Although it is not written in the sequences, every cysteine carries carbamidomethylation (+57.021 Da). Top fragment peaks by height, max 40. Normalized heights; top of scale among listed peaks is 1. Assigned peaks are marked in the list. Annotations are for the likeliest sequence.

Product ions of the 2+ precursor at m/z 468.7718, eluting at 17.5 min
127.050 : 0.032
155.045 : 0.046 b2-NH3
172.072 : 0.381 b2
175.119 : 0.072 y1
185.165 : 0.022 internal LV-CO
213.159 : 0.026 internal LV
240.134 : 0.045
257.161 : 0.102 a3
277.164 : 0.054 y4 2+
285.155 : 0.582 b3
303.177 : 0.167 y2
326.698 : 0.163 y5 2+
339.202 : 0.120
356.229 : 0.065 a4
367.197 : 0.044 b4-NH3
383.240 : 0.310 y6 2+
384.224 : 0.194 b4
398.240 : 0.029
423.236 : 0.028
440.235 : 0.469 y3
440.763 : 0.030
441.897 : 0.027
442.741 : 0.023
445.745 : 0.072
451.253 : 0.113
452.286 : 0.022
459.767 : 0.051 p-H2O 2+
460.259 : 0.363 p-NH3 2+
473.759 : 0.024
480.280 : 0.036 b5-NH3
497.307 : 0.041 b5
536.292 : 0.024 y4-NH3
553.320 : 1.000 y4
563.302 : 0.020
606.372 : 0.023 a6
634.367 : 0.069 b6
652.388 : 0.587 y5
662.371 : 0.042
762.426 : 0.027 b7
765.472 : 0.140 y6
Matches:
1) GNLVLHQR (confidence 0.99)
Theoretical neutral mass: 935.5301 Da; Precursor error: -1.1 ppm; Matched intensity: 89%; Precursor neutral mass: 935.529 Da

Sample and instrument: Dissociation method: HCD. The sample consists of synthetic peptides.